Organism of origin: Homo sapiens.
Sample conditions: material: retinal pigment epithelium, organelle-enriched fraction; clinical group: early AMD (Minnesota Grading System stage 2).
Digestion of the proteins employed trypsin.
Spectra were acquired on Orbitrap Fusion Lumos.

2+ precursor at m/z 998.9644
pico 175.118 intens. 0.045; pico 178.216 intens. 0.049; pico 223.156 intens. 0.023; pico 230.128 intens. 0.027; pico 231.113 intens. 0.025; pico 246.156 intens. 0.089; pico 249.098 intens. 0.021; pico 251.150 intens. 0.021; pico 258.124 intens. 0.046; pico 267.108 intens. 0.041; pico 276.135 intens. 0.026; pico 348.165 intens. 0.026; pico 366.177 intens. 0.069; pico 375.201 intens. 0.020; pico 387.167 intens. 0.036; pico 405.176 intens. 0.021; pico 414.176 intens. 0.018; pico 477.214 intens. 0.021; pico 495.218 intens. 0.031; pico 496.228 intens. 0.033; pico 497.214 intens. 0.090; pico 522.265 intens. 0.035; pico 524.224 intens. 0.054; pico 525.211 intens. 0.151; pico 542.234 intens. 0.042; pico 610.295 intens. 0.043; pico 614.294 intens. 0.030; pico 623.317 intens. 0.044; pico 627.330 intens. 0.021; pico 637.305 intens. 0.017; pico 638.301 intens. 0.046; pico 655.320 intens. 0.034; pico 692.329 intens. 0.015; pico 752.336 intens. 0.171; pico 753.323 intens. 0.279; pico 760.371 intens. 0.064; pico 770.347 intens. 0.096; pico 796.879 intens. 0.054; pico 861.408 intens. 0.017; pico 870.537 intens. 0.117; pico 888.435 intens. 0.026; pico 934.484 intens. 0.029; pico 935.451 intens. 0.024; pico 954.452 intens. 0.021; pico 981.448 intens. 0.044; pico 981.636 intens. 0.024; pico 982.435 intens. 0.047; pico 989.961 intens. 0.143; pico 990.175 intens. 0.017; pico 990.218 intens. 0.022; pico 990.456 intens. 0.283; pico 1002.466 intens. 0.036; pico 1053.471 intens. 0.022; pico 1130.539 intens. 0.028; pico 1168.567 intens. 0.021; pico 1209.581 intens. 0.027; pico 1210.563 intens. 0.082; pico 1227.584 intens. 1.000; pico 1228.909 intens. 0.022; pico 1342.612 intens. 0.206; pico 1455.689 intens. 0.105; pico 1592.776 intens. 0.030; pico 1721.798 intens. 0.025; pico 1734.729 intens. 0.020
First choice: QFEHLDPQNQHTFEAR
Confidence in the match: 0.99
Next best: none close
Calculated mass: 1995.9187 Da
Precursor error: -2.2 ppm
Intensity explained: 83%
From protein: Nucleobindin-1 (NUCB1, Q02818)
Organism: Homo sapiens
Fragment assignments:
pico 175.118 intens. 0.045 y1+; pico 178.216 intens. 0.049 n/a; pico 223.156 intens. 0.023 int HL-CO; pico 230.128 intens. 0.027 n/a; pico 231.113 intens. 0.025 n/a; pico 246.156 intens. 0.089 y2+; pico 249.098 intens. 0.021 int EH-H2O; pico 251.150 intens. 0.021 int HL; pico 258.124 intens. 0.046 b2-H2O+; pico 267.108 intens. 0.041 int EH; pico 276.135 intens. 0.026 b2+; pico 348.165 intens. 0.026 n/a; pico 366.177 intens. 0.069 int HLD; pico 375.201 intens. 0.020 y3+; pico 387.167 intens. 0.036 b3-H2O+; pico 405.176 intens. 0.021 b3+; pico 414.176 intens. 0.018 int FEH; pico 477.214 intens. 0.021 n/a; pico 495.218 intens. 0.031 int EHLD; pico 496.228 intens. 0.033 n/a; pico 497.214 intens. 0.090 n/a; pico 522.265 intens. 0.035 y4+; pico 524.224 intens. 0.054 b4-H2O+; pico 525.211 intens. 0.151 b4-NH3+; pico 542.234 intens. 0.042 b4+; pico 610.295 intens. 0.043 n/a; pico 614.294 intens. 0.030 y10++; pico 623.317 intens. 0.044 y5+; pico 627.330 intens. 0.021 n/a; pico 637.305 intens. 0.017 b5-H2O+; pico 638.301 intens. 0.046 b5-NH3+; pico 655.320 intens. 0.034 b5+; pico 692.329 intens. 0.015 n/a; pico 752.336 intens. 0.171 b6-H2O+; pico 753.323 intens. 0.279 b6-NH3+; pico 760.371 intens. 0.064 y6+; pico 770.347 intens. 0.096 b6+; pico 796.879 intens. 0.054 y13++; pico 861.408 intens. 0.017 y14++; pico 870.537 intens. 0.117 n/a; pico 888.435 intens. 0.026 y7+; pico 934.484 intens. 0.029 n/a; pico 935.451 intens. 0.024 n/a; pico 954.452 intens. 0.021 n/a; pico 981.448 intens. 0.044 n/a; pico 981.636 intens. 0.024 n/a; pico 982.435 intens. 0.047 n/a; pico 989.961 intens. 0.143 precursor-H2O++; pico 990.175 intens. 0.017 n/a; pico 990.218 intens. 0.022 n/a; pico 990.456 intens. 0.283 precursor-NH3++; pico 1002.466 intens. 0.036 y8+; pico 1053.471 intens. 0.022 n/a; pico 1130.539 intens. 0.028 y9+; pico 1168.567 intens. 0.021 n/a; pico 1209.581 intens. 0.027 y10-H2O+; pico 1210.563 intens. 0.082 y10-NH3+; pico 1227.584 intens. 1.000 y10+; pico 1228.909 intens. 0.022 n/a; pico 1342.612 intens. 0.206 y11+; pico 1455.689 intens. 0.105 y12+; pico 1592.776 intens. 0.030 y13+; pico 1721.798 intens. 0.025 y14+; pico 1734.729 intens. 0.020 b14-NH3+